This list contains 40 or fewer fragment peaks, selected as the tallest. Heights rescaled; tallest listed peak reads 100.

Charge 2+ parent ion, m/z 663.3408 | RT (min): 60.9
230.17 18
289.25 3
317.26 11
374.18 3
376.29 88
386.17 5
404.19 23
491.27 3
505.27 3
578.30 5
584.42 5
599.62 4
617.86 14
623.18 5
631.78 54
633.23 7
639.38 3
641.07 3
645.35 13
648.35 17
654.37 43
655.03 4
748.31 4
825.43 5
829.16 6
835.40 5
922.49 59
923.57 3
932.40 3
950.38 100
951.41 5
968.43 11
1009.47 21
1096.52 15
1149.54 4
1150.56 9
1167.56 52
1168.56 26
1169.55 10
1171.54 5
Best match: [TMT6plex]-SSPC[Carbamidomethyl]SSDK[TMT6plex]
Estimated confidence: confident, 99%
Next best: -
Modifications: a TMT 6/10/11-plex tag on the N-terminus, carbamidomethylation on C4 and a TMT 6/10/11-plex tag on K8; Chemical formula: C48[13C]8H94N12[15N]2O20S; Monoisotopic mass: 1324.6699 Da; Explained intensity: 61%; Bonds covered: 6 of 7; Neutral mass: 1324.667 Da; Termini: one end was not made by the enzyme; Order taken from the database: C4-S5
Fragment annotation: a1 289.25; b1 317.26; y1 376.29; b2-H2O 386.17; b2 404.19; y2 491.27; y7^2 505.27; y3 578.30; a4 633.23; y4-NH3 648.35; precursor-H2O^2 654.37; b5 748.31; y5 825.43; b6 835.40; y6 922.49; y6 13C 923.57; b7-H2O 932.40; b7 950.38; b7 13C 951.41; y7 1009.47

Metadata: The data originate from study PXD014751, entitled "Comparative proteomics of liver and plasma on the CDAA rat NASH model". The sample was obtained from Rattus norvegicus. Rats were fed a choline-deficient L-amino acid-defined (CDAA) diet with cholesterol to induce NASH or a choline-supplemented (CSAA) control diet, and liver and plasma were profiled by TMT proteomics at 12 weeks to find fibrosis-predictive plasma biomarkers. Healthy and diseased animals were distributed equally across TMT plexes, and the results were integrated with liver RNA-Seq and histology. Sample conditions: strain: Han Wistar (RjHan:WI); time: 12 weeks on diet; diet: CDAA and CSAA animals mixed in one TMT plex. The sample was digested using trypsin. The spectra come from Orbitrap Fusion Lumos, and fragmentation was by CID. Fragments were measured at unit resolution, so match them within 0.5 m/z.